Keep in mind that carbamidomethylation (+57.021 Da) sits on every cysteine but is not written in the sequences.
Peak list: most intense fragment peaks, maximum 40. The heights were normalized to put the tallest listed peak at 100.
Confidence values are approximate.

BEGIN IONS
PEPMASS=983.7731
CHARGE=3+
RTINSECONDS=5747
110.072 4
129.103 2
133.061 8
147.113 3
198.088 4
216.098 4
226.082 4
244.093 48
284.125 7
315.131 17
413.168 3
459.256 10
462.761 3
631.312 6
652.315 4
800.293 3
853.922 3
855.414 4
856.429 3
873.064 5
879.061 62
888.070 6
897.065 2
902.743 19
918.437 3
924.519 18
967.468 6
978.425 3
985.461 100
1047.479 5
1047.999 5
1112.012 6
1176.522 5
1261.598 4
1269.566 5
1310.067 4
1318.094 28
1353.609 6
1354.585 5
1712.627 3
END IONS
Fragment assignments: y1 +K (147.113), y4 +PSQ (459.256), y9 (924.519), y9 2+ (462.761), y16 2+ (853.922), y17 2+ +E (918.437), y19 2+ +EE (1047.479), y20 2+ +E (1112.012), y21 2+ +E (1176.522), y23 2+ +GE (1269.566), y24 2+ +P (1318.094), y24 3+ (879.061), y25 2+ +A (1353.609), y25 3+ (902.743), b2 +N[Deamidated]Q (244.093), b3 +A (315.131), y1-H2O (129.103), b2-H2O (226.082), a2 (216.098), int(PGE) (284.125), int(PGEE) (413.168), immonium H (110.072)
Proposed peptide: N[Deamidated]QAPGEEEEEEEEATNTHPPASLPSQK (0.70); or NQ[Deamidated]APGEEEEEEEEATNTHPPASLPSQK (0.20)
The doubt is over which residue is modified.
Source protein: Chromogranin-A (CHGA, P10645)
Residues: 167-193
Precursor neutral mass: 2948.297 Da

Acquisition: The specimen is from Homo sapiens. Fragmentation was done with HCD.